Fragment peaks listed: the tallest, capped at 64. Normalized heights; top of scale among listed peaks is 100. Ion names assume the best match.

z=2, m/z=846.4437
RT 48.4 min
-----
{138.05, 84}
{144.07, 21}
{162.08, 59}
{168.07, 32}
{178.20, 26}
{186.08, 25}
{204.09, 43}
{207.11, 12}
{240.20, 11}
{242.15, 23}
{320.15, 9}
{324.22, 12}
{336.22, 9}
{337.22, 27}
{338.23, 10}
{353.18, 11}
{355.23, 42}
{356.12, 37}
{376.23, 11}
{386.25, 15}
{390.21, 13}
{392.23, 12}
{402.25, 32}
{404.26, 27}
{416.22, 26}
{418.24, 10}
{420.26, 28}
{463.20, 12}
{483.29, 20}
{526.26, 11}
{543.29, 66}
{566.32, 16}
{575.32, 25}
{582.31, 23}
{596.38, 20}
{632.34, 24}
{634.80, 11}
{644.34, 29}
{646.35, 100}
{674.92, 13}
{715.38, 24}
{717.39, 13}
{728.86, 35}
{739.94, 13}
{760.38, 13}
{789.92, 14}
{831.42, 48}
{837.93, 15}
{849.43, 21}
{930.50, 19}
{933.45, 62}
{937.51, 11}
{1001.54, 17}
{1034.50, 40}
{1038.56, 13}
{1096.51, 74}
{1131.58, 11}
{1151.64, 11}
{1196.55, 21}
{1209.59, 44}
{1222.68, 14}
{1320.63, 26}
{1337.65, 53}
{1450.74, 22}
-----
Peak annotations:
y5 543.29
y6 +T 644.34
y7 +A 715.38
y9 +SM 933.45
y10 +Y 1096.51
y11 +L 1209.59
y12 +Q 1337.65
y13 +I 1450.74
y14++ +K 789.92
b2 +[+42.0106]-AK 242.15
b3 +I 355.23
b4 +Q 483.29
b5 +L 596.38
y5-NH3 526.26
y12-NH3 1320.63
b3-H2O 337.22
b10-H2O 1131.58
p-NH3++ 837.93
Proposed peptide: [+42.0106]-AKIQLYSMATPNGQK
P(correct): 0.98
PTMs: acetylation on the N-terminus; Calculated monoisotopic mass: 1690.8712 Da; Precursor mass error: +0.9 ppm; Explained intensity: 35%; Bond coverage: 9 of 14; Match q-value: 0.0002; Observed mass: 1690.873 Da; Order not fixed by the main ion series: S7-M8, P11-K15

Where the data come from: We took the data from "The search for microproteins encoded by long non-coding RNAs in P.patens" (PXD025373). This one is from Physcomitrium patens. Experimental condition: material: gametophore; extract: endogenous peptides. These peptides were analyzed without prior protease digestion. Mass spectrometer Q Exactive HF, fragmentation HCD.